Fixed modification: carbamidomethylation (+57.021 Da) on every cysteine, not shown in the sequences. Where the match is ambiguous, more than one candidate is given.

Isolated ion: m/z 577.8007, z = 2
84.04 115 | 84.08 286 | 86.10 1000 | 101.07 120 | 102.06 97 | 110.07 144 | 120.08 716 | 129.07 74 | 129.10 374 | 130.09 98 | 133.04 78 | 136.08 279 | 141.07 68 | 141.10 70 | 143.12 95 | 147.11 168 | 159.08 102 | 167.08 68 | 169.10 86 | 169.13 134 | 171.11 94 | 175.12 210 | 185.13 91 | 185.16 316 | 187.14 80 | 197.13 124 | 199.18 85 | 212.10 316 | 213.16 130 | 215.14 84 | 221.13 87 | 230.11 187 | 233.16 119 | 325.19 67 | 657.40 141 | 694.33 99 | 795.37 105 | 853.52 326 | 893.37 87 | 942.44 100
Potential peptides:
#1 VLFTYNNAGR - 0.90
Mods: none | Precursor mass error: -1.0 ppm | Matched intensity: 45% | Bonds covered: 4 of 9 | Order taken from the database: V1-L2, Y5-G9
What each peak is: imm. L/I (86.10), int(AG-28) (101.07), imm. F (120.08), int(AG) (129.07), imm. Y (136.08), y1 (175.12), a2 (185.16), b2 (213.16), y6 (694.33), y7 (795.37), y8 (942.44)

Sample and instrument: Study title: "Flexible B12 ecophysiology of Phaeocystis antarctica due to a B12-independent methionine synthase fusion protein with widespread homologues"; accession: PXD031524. The sample was prepared from Phaeocystis antarctica. Digestion protease: trypsin. The measurements were made on Q Exactive.